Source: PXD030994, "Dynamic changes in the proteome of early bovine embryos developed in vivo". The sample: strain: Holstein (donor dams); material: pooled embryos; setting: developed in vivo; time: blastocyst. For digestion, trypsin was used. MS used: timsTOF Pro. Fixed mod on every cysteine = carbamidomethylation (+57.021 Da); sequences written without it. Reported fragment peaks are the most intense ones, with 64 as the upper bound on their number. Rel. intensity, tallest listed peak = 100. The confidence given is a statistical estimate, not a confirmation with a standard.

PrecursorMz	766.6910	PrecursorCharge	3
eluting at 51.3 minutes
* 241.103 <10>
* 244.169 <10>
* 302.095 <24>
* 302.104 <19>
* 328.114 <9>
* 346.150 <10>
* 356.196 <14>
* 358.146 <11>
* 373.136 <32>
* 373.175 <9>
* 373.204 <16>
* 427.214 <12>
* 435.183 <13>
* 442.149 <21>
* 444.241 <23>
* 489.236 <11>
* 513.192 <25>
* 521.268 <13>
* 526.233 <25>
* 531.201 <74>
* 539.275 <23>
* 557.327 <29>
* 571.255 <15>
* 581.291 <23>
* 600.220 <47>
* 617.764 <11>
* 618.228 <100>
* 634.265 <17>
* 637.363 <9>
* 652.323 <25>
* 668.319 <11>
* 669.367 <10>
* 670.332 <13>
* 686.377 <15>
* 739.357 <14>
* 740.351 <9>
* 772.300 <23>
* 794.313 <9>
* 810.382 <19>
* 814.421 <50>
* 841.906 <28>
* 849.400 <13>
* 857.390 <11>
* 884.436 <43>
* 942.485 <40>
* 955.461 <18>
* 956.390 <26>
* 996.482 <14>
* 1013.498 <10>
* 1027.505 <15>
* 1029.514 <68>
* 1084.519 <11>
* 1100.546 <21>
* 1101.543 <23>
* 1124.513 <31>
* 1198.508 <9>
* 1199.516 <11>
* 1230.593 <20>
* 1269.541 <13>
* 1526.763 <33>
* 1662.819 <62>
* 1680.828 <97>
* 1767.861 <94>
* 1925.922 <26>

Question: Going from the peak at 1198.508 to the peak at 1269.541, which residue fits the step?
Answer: Spacing 71.033 -> alanine (A), residue mass 71.037.

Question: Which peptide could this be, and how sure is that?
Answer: DEGASASPGPSLEASQQELAEPK
Estimated probability: 99%

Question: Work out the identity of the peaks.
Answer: 618.228 -> b7, 1680.828 -> y16, 1767.861 -> y17, 531.201 -> b6, 1029.514 -> y9, 1662.819 -> y16-H2O, 814.421 -> y7, 600.220 -> b7-H2O, 884.436 -> y17^2, 942.485 -> y8, 1526.763 -> y14, 373.136 -> b4, 557.327 -> y5, 1925.922 -> y19, 956.390 -> b11, 513.192 -> b6-H2O, 302.095 -> b3, 444.241 -> y4, 772.300 -> b9, 581.291 -> internal PGPSLE, 1101.543 -> y10 isotope, 1100.546 -> y10, 442.149 -> b5-H2O, 373.204 -> y3, 686.377 -> y6, 1027.505 -> y21^2, 1269.541 -> b14, 427.214 -> y4-NH3, 1199.516 -> b13 isotope, 244.169 -> y2, 1198.508 -> b13

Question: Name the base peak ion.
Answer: That's b7 at m/z 618.228, in other words the first 7 residues (DEGASAS), charge 1+.

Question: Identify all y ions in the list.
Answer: y2, y3, y4, y5, y6, y7, y8, y9, y10, y14, y16, y17, y19 and y21.

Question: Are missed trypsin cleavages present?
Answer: No.

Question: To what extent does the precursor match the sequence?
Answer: The mass error is -6.4 ppm, as the calculated m/z is 766.6959.